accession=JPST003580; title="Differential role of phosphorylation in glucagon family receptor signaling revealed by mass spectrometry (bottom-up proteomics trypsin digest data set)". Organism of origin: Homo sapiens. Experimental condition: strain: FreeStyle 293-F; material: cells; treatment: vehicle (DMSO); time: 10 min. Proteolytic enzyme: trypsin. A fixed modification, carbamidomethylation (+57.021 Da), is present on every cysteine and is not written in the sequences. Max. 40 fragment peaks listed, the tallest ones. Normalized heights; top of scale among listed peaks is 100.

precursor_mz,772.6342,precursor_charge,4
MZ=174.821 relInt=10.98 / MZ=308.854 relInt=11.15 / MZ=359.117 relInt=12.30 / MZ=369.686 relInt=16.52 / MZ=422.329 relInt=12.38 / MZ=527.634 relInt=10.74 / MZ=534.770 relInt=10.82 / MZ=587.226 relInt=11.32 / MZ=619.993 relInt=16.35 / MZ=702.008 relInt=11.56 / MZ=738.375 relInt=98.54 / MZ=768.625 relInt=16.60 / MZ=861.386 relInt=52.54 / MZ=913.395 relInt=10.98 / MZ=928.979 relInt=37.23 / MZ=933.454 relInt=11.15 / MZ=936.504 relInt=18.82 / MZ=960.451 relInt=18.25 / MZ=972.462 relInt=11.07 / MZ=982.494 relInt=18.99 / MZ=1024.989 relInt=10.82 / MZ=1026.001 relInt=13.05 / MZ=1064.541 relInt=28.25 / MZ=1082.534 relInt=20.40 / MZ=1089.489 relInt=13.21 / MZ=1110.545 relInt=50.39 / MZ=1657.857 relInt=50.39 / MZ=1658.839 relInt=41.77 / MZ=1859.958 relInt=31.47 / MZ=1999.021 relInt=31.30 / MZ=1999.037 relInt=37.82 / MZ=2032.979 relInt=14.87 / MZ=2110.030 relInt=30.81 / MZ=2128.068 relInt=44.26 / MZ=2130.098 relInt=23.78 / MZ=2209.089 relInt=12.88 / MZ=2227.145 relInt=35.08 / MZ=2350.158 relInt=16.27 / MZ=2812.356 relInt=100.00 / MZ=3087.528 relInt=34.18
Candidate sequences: {"FKPDCVNVEEVLPHWLSWLPLHEDK": "90%"}
Modified residues: only the fixed ones
Calculated mass: 3086.5324 Da
Protein match: Importin-5 (IPO5, O00410)
Residues: 982-1006
Taxon: Homo sapiens
Precursor neutral mass: 3086.508 Da
Residues the ladder does not order: F1-K2, P3-N7, E10-L12, P13-L16, W18-L19, P20-K25
Marked peaks: y6 738.38; y6^2 369.69; y13 1657.86; y16 1999.04; y17 2128.07; y17^2 1064.54; y18 2227.15; y23 2812.36; b7 861.39; b8 960.45; b9 1089.49; b16^2 982.49; b17^2 1026.00; b19 2350.16; b17-H2O 2032.98; b18-NH3^2 1110.55; precursor 3087.53